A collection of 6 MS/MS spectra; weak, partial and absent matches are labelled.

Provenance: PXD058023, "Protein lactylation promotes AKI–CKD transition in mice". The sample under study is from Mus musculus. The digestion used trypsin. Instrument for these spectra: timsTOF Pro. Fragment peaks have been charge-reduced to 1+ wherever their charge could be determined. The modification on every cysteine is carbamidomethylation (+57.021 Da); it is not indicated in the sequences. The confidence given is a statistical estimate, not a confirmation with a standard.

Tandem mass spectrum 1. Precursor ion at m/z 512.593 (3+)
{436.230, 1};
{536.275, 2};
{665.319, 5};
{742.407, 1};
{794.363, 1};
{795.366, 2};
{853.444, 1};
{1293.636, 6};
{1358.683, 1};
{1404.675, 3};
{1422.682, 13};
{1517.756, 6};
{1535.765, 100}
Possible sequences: {"IEREK[hydroxyisobutyryl]EELM[Oxidation]EK": 0.85, "another sequence or form": 0.15}
PTMs: hydroxyisobutyrylation on K5 and oxidation on M9
Bond coverage: 5 of 10
Neutral mass: 1534.757 Da
Assigned peaks:
| m/z | ion |
|---|---|
| 436.230 | b6 2+ |
| 536.275 | y4 |
| 665.319 | y5 |
| 742.407 | b5 |
| 794.363 | y6 |
| 853.444 | b6-H2O |
| 1293.636 | y9 |
| 1358.683 | y10-CH4SO |
| 1404.675 | y10-H2O |
| 1422.682 | y10 |
| 1535.765 | precursor |

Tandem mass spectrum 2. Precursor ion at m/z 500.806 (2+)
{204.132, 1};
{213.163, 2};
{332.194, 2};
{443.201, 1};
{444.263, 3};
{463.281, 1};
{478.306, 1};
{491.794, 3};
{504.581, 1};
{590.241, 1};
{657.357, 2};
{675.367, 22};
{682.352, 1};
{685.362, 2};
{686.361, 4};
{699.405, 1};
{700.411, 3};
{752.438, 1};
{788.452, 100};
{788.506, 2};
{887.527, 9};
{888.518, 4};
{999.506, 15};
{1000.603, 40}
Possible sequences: {"IVIEK[hydroxyisobutyryl]QGK": 0.90}
PTMs: hydroxyisobutyrylation on K5
Bond coverage: 5 of 7
Neutral mass: 999.597 Da
Assigned peaks:
| m/z | ion |
|---|---|
| 204.132 | y2 |
| 213.163 | b2 |
| 332.194 | y3 |
| 444.263 | y7 2+ |
| 491.794 | precursor-H2O 2+ |
| 657.357 | y5-H2O |
| 675.367 | y5 |
| 788.452 | y6 |
| 887.527 | y7 |
| 1000.603 | precursor |

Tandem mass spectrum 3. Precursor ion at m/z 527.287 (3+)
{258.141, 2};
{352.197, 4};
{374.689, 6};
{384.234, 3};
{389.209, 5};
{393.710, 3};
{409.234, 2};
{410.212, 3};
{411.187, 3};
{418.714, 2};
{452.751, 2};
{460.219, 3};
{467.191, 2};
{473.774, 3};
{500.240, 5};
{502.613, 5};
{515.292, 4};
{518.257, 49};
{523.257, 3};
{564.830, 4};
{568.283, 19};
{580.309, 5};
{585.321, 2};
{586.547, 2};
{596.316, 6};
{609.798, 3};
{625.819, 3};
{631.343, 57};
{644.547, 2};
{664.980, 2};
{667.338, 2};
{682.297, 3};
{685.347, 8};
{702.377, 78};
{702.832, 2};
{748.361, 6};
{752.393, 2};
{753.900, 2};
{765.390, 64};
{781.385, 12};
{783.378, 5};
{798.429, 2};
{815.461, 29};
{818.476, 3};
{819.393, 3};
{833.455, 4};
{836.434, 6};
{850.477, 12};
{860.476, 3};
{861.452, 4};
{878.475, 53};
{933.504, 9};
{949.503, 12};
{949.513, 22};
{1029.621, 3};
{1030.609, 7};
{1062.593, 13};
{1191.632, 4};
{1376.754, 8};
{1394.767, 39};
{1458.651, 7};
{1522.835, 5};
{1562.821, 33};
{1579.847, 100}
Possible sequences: {"GQEHVK[hydroxyisobutyryl]IALENQK": 0.90}
PTMs: hydroxyisobutyrylation on K6
Bond coverage: 9 of 12
Neutral mass: 1578.839 Da
Assigned peaks:
| m/z | ion |
|---|---|
| 258.141 | y2-NH3 |
| 374.689 | b6-NH3 2+ |
| 389.209 | y3 |
| 500.240 | y4-H2O |
| 515.292 | y8 2+ |
| 518.257 | y4 |
| 564.830 | y9 2+ |
| 580.309 | int EHVK[hydroxyisobutyryl] |
| 596.316 | b10 2+ |
| 631.343 | y5 |
| 685.347 | y6-NH3 |
| 702.377 | y6 |
| 748.361 | b6-NH3 |
| 765.390 | b6 |
| 798.429 | y7-NH3 |
| 815.461 | y7 |
| 850.477 | a7 |
| 860.476 | b7-H2O |
| 861.452 | b7-NH3 |
| 878.475 | b7 |
| 949.513 | b8 |
| 1062.593 | b9 |
| 1191.632 | b10 |
| 1376.754 | y11-H2O |
| 1394.767 | y11 |
| 1522.835 | y12 |
| 1579.847 | precursor |

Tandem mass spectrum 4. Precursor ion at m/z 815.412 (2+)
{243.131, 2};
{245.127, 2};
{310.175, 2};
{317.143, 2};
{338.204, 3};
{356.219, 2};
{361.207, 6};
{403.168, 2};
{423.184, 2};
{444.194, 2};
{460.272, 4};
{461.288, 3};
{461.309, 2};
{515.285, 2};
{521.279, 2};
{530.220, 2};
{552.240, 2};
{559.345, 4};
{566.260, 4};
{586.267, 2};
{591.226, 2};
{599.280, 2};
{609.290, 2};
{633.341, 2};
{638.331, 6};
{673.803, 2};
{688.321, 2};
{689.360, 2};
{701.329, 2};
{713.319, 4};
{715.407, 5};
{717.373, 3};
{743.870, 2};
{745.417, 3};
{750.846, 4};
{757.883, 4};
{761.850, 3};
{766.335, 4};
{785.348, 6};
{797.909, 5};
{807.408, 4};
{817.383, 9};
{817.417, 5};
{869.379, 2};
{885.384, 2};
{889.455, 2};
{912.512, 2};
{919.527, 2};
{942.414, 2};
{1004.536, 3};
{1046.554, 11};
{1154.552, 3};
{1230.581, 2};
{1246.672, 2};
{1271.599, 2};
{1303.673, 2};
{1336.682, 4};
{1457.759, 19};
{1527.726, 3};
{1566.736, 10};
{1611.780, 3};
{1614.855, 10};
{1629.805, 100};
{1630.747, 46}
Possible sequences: {"DGPGGK[Lactyl]EATWVVDVK": 0.75, "another sequence or form": 0.25}
Neutral mass: 1628.809 Da
Assigned peaks:
| m/z | ion |
|---|---|
| 361.207 | y3 |
| 460.272 | y4 |
| 559.345 | y5 |
| 566.260 | b6-H2O |
| 713.319 | b7 |
| 745.417 | y6 |
| 757.883 | y14 2+ |
| 766.335 | b8-H2O |
| 885.384 | b9 |
| 1046.554 | y9 |
| 1246.672 | y10 |
| 1303.673 | y11 |
| 1457.759 | y13 |
| 1629.805 | precursor |

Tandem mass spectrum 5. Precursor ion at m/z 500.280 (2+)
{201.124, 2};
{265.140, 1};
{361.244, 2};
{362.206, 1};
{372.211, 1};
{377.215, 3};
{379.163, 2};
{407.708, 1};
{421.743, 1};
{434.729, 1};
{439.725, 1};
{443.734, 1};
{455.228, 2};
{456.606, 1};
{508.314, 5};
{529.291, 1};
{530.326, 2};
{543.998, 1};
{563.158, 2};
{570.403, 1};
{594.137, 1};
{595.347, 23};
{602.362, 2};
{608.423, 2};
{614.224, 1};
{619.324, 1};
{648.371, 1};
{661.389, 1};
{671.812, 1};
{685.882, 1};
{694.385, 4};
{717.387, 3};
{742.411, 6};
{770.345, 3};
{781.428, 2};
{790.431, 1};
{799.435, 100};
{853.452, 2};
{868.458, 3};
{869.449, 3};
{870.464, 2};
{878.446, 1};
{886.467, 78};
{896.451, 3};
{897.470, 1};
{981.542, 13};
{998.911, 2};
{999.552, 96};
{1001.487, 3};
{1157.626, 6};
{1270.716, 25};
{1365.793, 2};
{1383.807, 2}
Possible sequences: {"LSGFSFK[hydroxyisobutyryl]K": 0.90}
PTMs: hydroxyisobutyrylation on K7
Bond coverage: 7 of 7
Neutral mass: 998.545 Da
Assigned peaks:
| m/z | ion |
|---|---|
| 201.124 | b2 |
| 361.244 | y2 |
| 362.206 | int FK[hydroxyisobutyryl] |
| 379.163 | int SGFS |
| 434.729 | y7-H2O 2+ |
| 443.734 | y7 2+ |
| 508.314 | y3 |
| 595.347 | y4 |
| 742.411 | y5 |
| 781.428 | y6-H2O |
| 799.435 | y6 |
| 853.452 | b7 |
| 868.458 | y7-H2O |
| 869.449 | y7-NH3 |
| 886.467 | y7 |
| 999.552 | precursor |

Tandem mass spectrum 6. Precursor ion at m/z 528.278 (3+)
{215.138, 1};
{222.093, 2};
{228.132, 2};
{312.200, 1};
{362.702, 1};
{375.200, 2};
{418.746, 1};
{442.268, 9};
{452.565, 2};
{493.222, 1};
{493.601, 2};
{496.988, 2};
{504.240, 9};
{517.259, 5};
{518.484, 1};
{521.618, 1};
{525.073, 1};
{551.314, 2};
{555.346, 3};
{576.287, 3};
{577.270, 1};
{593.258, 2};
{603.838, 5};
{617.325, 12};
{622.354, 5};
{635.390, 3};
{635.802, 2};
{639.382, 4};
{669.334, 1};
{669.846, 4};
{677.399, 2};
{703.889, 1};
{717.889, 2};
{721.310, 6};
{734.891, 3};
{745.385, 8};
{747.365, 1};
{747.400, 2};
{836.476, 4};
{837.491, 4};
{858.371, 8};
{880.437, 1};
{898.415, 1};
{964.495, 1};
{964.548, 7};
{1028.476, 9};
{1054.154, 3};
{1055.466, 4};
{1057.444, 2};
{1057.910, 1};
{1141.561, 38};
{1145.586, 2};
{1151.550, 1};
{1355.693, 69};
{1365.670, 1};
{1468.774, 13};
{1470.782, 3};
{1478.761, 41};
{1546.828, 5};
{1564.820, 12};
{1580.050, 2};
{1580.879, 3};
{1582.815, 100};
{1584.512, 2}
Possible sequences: {"NLK[hydroxyisobutyryl]LGIHEDSTNR": 0.90}
PTMs: hydroxyisobutyrylation on K3
Bond coverage: 6 of 12
Neutral mass: 1581.812 Da
Assigned peaks:
| m/z | ion |
|---|---|
| 228.132 | b2 |
| 442.268 | b3 |
| 555.346 | b4 |
| 721.310 | y6 |
| 734.891 | y12 2+ |
| 858.371 | y7 |
| 1028.476 | y9 |
| 1141.561 | y10 |
| 1355.693 | y11 |
| 1468.774 | y12 |
| 1582.815 | precursor |